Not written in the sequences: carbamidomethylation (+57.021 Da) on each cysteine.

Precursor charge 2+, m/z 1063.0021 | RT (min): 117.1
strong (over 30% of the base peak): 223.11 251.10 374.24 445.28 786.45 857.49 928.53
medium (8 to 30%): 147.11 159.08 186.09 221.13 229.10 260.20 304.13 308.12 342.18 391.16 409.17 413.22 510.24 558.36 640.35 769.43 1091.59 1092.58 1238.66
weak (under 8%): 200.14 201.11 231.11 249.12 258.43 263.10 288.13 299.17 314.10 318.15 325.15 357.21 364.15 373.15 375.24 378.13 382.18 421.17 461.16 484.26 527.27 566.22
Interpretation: SYGTFDDTFYAAPMLANLK 0.99
Modified residues: none; Precursor error: +1.1 ppm; Bond coverage: 13 of 18; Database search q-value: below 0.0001; Neutral mass: 2123.990 Da; Residues whose order the peaks leave open: S1-Y2, F5-T8, P13-M14
Annotated peaks:
147.11 y1
159.08 int(GT)
186.09 int(AN)
201.11 int(PM-CO)
221.13 int(TF-CO)
223.11 a2
229.10 int(PM)
231.11 int(TF-H2O)
249.12 int(TF)
251.10 b2
260.20 y2
263.10 int(FD)
299.17 int(LAN)
308.12 b3
342.18 int(PML)
357.21 y3-NH3
364.15 int(TFD)
374.24 y3
378.13 int(FDD)
382.18 int(FYA)
391.16 b4-H2O
409.17 b4
413.22 int(APML)
421.17 int(GTFD)
445.28 y4
527.27 int(PMLAN)
558.36 y5
640.35 int(PMLANL)
769.43 y7-NH3
786.45 y7
857.49 y8
928.53 y9
1091.59 y10
1238.66 y11

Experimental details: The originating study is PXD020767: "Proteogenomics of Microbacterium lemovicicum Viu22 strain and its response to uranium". The analysed material came from Microbacterium sp. LEw-1055. The sample: strain: Viu22. Digestion protease: trypsin. The data come from Q Exactive HF.